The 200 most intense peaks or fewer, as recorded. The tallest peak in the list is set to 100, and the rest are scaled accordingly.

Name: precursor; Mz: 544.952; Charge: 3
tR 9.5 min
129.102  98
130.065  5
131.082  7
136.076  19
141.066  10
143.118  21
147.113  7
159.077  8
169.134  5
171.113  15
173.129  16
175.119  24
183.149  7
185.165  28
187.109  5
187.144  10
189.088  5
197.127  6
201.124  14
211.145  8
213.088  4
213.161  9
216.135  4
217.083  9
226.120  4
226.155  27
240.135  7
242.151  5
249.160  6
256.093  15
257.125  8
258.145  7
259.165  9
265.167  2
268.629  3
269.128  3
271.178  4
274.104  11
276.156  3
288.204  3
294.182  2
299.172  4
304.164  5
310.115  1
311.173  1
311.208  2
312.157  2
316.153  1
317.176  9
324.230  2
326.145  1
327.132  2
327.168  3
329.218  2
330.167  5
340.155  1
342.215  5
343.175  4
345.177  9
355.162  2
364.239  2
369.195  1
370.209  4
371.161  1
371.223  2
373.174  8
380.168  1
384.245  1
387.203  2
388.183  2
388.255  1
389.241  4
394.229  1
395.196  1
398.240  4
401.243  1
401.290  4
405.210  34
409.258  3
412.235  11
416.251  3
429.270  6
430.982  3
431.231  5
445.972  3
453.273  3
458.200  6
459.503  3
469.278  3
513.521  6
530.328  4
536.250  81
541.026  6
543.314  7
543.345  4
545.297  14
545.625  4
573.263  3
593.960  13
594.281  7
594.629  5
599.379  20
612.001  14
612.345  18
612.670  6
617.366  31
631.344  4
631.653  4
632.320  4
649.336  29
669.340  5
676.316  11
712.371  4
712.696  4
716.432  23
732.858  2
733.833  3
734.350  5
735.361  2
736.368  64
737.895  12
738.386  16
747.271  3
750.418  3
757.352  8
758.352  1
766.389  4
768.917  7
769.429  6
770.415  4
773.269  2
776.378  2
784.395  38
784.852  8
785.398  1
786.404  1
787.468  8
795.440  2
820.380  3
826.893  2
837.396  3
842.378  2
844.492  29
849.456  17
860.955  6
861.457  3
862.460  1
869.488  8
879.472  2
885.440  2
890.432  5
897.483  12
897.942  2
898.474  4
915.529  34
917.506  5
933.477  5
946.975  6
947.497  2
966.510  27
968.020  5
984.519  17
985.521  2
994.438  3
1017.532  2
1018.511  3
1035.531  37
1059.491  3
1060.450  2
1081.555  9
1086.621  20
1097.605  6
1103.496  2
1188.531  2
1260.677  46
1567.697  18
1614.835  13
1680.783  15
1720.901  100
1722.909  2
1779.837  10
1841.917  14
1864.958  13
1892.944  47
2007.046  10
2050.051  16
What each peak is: 175.119 y1, 304.164 y2, 405.210 y3, 536.250 y4, 268.629 y4++, 649.336 y5, 736.368 y6, 849.456 y7, 1035.531 y8, 1260.677 y10, 737.895 y12++, 159.077 b2, 274.104 b3, 373.174 b4, 784.395 b7, 897.483 b8, 984.519 b9, 1097.605 b10, 387.203 y3-H2O, 388.183 y3-NH3, 1017.532 y8-H2O, 1018.511 y8-NH3, 141.066 b2-H2O, 256.093 b3-H2O, 355.162 b4-H2O, 766.389 b7-H2O, 879.472 b8-H2O, 966.510 b9-H2O, 131.082 a2, 345.177 a4, 869.488 a8, 312.157 internal DVP, 316.153 internal TDV, 412.235 internal PKW, 785.398 b7 iso1, 985.521 b9 iso1
Putative IDs:
1) GTDVPKWISIMTER, 99%
Mods: none
Elemental formula: C72H117N19O22S
Intensity explained: 31%

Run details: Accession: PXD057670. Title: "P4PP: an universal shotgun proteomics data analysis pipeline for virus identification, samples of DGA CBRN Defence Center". A shotgun proteomics data analysis pipeline and database were developed to identify human-infectious virus species from proteomic data. For evaluation, supernatants of Vero cell cultures infected with three Togaviridae (Rio Negro, Sindbis and Pixuna virus) and a negative sample were analysed. Sample details: strain: Vero; material: cell culture supernatant; extract: SP3 bead-based trypsin digest. Digestion enzyme: trypsin. Data acquired on Q Exactive.